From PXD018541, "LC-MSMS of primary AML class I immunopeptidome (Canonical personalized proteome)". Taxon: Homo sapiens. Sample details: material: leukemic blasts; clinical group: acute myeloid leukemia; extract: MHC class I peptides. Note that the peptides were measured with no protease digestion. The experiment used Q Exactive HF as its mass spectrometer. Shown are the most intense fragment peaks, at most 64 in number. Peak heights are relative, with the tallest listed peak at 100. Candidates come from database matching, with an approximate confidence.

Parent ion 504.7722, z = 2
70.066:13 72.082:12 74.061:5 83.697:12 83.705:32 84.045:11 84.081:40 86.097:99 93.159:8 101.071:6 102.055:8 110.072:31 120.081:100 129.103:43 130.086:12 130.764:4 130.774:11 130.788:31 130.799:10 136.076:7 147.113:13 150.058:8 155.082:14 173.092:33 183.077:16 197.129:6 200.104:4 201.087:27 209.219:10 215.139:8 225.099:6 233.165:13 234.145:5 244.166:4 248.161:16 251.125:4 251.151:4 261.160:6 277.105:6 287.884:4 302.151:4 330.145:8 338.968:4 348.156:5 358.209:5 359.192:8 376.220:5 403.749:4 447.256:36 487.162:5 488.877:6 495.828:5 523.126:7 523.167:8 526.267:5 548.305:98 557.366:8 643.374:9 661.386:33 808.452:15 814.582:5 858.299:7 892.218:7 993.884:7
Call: EAFLTAQTK (almost certain, 99%)
Modifications: none
Mass error: +1.1 ppm
Intensity explained: 69%
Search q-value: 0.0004
Protein match: COMM domain-containing protein 1 (COMMD1, Q8N668)
Position in protein: 73-81
Protein's organism: Homo sapiens
Fragment assignments: 74.061 [immonium T]; 84.045 [immonium E-H2O]; 84.081 [immonium K-NH3]; 86.097 [immonium L/I]; 101.071 [immonium Q]; 102.055 [a1]; 120.081 [immonium F]; 129.103 [y1-H2O]; 130.086 [y1-NH3]; 147.113 [y1]; 173.092 [a2]; 183.077 [b2-H2O]; 197.129 [int. LT-H2O]; 200.104 [int. AQ]; 201.087 [b2]; 215.139 [int. LT]; 233.165 [int. FL-CO]; 248.161 [y2]; 261.160 [int. FL]; 330.145 [b3-H2O]; 348.156 [b3]; 358.209 [y3-H2O]; 359.192 [y3-NH3]; 376.220 [y3]; 447.256 [y4]; 548.305 [y5]; 643.374 [y6-H2O]; 661.386 [y6]; 808.452 [y7]